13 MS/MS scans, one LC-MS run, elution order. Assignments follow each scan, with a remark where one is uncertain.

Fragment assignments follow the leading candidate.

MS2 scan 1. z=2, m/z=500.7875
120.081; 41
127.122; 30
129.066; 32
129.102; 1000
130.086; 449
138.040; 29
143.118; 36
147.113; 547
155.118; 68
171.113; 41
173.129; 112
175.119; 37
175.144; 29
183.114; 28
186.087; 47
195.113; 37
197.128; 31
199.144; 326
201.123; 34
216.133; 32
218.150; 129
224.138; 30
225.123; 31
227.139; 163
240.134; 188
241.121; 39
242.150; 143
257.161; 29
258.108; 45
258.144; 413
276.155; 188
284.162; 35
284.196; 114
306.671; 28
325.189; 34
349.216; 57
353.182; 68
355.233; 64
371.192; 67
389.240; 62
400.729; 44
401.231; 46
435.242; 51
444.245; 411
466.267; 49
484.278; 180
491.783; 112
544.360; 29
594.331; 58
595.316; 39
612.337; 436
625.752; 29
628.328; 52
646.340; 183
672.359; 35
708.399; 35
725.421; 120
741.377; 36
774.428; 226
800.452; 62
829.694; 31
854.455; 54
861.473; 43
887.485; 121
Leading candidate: unassigned
Precursor neutral mass: 999.560 Da

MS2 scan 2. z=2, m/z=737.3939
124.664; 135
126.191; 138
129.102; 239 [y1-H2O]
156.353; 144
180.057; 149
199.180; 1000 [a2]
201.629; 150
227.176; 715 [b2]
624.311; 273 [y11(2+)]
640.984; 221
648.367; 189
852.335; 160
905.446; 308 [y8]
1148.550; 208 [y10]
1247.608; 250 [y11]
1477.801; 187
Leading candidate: IIVNEN(+0.98)GKEETVK
Estimated confidence: favoured, 65%
Precursor neutral mass: 1472.773 Da

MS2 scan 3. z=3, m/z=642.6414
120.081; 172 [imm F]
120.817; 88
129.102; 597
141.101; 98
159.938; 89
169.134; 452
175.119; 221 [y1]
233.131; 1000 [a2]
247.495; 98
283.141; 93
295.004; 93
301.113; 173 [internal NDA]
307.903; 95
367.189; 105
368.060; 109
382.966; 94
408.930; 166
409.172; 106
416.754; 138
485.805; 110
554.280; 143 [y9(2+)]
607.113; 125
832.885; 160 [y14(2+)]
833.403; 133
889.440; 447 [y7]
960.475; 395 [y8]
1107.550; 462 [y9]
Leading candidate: M(+15.99)INDAEKFADEDKNLR at M+1
Estimated confidence: probable, 90%
Molecular formula: C80H129N23O30S
Bond coverage: 5 of 15
Precursor neutral mass: 1924.902 Da (M+1 peak)

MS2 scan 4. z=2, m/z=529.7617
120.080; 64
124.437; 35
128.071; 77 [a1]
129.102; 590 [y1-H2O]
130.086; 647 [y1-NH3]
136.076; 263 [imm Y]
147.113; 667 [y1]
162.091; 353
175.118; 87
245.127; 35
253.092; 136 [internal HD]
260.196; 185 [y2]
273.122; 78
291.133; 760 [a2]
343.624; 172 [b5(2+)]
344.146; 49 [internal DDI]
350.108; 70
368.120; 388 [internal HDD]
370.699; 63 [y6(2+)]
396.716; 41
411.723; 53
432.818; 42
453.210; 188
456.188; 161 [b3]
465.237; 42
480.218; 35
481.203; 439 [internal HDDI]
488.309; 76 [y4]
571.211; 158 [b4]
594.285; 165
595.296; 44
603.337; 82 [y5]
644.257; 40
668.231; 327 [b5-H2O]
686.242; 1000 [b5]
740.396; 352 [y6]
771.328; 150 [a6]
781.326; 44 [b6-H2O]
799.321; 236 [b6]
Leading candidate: (+26.02)-EYHDDIIK
Estimated confidence: favoured, 70%
Precursor neutral mass: 1057.509 Da

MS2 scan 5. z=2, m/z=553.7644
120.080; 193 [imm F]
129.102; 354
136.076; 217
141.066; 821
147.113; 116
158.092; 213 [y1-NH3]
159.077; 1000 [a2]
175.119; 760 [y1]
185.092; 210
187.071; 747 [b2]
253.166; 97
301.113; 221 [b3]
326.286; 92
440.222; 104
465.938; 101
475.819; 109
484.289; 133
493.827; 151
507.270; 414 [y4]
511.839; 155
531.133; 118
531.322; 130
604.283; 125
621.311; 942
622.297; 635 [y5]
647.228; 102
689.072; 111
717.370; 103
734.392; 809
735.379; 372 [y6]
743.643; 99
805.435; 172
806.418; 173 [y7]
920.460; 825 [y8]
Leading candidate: GENAIN(+0.98)NFAR
Estimated confidence: favoured, 75%
Competing matches: GEN(+0.98)AINNFAR (outside chance, 10%)
Positional isomers that this scan does not fully resolve.
Precursor neutral mass: 1105.514 Da

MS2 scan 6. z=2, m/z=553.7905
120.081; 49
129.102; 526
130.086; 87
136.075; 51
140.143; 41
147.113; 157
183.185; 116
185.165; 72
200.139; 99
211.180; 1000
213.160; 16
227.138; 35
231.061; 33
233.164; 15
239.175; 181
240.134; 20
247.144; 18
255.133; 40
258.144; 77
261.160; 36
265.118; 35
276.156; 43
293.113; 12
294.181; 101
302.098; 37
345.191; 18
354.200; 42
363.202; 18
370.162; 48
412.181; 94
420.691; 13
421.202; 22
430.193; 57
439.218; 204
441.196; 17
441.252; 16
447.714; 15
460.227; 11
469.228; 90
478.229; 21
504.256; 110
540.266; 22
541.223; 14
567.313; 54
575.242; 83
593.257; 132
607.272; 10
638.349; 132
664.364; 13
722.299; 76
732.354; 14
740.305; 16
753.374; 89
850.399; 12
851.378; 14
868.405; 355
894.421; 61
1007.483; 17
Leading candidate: none found
Precursor neutral mass: 1105.566 Da

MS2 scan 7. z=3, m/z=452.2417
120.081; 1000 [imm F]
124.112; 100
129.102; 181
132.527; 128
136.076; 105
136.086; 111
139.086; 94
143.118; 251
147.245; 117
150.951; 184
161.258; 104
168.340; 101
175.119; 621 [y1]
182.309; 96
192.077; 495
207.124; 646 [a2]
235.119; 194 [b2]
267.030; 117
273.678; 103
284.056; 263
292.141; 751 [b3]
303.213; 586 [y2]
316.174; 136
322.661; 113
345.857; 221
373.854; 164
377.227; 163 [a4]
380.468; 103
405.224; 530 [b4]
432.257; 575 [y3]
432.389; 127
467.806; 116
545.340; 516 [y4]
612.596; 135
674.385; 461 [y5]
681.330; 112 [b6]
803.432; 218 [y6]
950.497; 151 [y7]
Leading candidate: (+26.02)-AHGLFEEIEKR
Estimated confidence: probable, 90%
Mass error: -0.6 ppm
Bond coverage: 9 of 10
Precursor neutral mass: 1353.703 Da

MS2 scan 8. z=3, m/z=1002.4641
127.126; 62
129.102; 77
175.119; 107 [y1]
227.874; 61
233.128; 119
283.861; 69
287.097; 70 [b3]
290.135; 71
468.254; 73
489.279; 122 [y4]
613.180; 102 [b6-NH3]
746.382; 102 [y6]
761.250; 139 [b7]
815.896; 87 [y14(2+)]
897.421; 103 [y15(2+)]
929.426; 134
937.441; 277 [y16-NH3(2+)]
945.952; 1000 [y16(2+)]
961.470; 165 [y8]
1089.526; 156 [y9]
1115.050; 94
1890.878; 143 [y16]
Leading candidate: N(+0.98)GNDNNMQLLPYANNNKQNTQENISR
Estimated confidence: favoured, 80%
Competing matches: NGN(+0.98)DNNMQLLPYANNNKQNTQENISR (outside chance, 5%)
Precursor neutral mass: 3004.370 Da

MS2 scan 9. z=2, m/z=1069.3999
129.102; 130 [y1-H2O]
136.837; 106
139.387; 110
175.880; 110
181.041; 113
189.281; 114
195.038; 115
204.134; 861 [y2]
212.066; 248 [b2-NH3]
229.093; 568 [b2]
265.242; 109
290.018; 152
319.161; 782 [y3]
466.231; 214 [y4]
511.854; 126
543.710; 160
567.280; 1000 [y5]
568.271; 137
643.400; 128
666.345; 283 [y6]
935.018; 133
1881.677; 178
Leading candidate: NNSNDDDDMDN(+0.98)GYVTFDGK at M+1
Estimated confidence: favoured, 70%
Competing matches: NNSN(+0.98)DDDDMDNGYVTFDGK at M+1 (outside chance, 20%)
Precursor neutral mass: 2136.785 Da (M+1 peak)

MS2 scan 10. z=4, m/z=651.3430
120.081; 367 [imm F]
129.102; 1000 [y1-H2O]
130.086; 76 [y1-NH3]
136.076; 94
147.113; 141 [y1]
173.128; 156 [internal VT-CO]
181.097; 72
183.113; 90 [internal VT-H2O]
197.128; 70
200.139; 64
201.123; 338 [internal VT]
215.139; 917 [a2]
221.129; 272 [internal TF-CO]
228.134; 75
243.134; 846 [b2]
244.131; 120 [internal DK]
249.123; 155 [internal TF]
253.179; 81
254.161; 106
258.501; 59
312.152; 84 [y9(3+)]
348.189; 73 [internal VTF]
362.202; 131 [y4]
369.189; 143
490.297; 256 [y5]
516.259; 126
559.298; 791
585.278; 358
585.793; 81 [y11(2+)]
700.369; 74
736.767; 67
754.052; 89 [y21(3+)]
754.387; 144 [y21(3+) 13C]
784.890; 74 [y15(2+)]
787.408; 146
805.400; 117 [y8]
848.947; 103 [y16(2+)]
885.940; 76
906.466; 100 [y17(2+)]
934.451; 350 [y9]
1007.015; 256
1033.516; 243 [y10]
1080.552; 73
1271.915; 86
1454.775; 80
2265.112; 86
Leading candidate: IEVTFTVDKN(+0.98)GILHVEAEDKGTGK at M+1
Estimated confidence: probable, 90%
Molecular formula: C114H185N29O40
Bond coverage: 12 of 23
Precursor neutral mass: 2601.343 Da (M+1 peak)

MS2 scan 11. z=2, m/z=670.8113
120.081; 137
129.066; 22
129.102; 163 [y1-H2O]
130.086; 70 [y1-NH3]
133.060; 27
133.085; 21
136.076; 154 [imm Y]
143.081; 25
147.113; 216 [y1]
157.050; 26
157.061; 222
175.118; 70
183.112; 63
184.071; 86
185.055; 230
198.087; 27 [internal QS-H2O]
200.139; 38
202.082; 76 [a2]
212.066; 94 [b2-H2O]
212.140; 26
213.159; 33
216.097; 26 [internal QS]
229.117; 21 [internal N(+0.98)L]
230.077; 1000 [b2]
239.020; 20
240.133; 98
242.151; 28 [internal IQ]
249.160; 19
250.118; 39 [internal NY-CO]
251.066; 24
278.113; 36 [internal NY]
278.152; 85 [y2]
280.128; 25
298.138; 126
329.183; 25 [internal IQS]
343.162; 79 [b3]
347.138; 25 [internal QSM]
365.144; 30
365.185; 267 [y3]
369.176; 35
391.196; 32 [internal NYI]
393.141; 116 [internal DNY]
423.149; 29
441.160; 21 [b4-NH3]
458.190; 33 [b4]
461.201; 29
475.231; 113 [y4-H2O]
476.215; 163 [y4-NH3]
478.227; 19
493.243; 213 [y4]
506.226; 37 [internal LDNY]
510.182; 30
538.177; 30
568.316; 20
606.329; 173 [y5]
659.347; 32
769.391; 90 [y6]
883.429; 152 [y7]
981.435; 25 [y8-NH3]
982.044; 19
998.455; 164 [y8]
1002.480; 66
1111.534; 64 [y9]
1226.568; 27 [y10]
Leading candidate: NN(+0.98)LDNYIQSMK
Estimated confidence: favoured, 80%
Competing matches: N(+0.98)NLDNYIQSMK (outside chance, 15%)
Positional isomers that this scan does not fully resolve.
Precursor neutral mass: 1339.608 Da

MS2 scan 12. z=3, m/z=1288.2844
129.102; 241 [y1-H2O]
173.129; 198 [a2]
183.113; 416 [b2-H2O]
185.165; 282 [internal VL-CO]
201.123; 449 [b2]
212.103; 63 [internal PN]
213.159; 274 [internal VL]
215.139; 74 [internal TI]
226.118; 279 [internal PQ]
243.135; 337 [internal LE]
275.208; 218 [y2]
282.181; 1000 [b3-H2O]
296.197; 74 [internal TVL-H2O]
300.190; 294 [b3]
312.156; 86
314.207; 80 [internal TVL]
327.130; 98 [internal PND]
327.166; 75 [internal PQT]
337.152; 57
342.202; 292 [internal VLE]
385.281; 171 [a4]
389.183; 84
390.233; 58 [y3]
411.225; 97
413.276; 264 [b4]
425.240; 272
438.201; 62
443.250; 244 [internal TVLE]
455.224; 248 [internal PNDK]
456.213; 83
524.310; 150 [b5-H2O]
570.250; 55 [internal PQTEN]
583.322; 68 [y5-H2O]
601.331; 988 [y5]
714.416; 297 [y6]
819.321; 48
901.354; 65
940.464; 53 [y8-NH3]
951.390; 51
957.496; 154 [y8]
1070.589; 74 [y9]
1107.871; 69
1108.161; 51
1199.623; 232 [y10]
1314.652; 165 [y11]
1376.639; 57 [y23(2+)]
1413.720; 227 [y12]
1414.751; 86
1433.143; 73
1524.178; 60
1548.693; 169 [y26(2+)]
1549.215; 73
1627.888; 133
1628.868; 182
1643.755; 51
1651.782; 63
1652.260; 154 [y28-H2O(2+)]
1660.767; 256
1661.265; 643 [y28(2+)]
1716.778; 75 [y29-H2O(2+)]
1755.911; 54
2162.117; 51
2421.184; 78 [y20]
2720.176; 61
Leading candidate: VTVLEPQTENSEDEEN(+0.98)YEKTIVDELNELPNDKK
Estimated confidence: uncertain, 60%
Competing matches: VTVLEPQTENSEDEENYEKTIVDELNELPNDKK at M+1 (outside chance, 25%); VTVLEPQTEN(+0.98)SEDEENYEKTIVDELNELPNDKK (outside chance, 5%)
Deamidation and a 13C precursor both add about 1 Da.
Precursor neutral mass: 3861.831 Da

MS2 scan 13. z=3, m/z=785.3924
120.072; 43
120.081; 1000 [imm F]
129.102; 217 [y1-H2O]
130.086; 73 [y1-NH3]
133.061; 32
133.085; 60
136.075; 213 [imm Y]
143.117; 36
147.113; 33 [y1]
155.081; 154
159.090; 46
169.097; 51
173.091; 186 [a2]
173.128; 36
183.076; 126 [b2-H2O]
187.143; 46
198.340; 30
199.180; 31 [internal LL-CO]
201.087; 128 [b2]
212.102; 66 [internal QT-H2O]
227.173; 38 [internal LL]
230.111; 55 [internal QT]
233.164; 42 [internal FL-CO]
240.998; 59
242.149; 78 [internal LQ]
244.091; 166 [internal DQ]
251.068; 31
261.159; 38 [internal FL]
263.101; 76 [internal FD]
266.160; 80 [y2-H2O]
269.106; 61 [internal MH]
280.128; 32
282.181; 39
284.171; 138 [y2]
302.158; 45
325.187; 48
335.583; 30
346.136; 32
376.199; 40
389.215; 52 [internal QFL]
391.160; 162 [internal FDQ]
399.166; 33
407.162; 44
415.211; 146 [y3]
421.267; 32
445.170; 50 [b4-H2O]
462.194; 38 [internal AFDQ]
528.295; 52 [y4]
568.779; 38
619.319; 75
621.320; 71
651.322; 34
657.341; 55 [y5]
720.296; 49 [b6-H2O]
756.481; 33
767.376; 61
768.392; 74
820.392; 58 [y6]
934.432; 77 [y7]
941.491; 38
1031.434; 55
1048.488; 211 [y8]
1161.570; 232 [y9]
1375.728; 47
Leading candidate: EAFDQFLQTLLNNYEIMHK
Estimated confidence: probable, 90%
Molecular formula: C107H160N26O32S
Mass error: +6.0 ppm
Bond coverage: 10 of 18
Precursor neutral mass: 2353.155 Da

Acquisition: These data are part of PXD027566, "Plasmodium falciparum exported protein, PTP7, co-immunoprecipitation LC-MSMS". Organism(s): Plasmodium falciparum 3D7. Recorded for this sample: material: infected red blood cells, mid-trophozoite stage; genotype: PTP7-GFP endogenous tag; treatment: GFP-Trap pull-down of PTP7-GFP; time: mid-trophozoite stage; medium: RPMI 1640 with human serum and AlbuMAX II, human red blood cells; extract: co-immunoprecipitation eluate (GFP-Trap). The digestion used trypsin. Spectra from Q Exactive HF.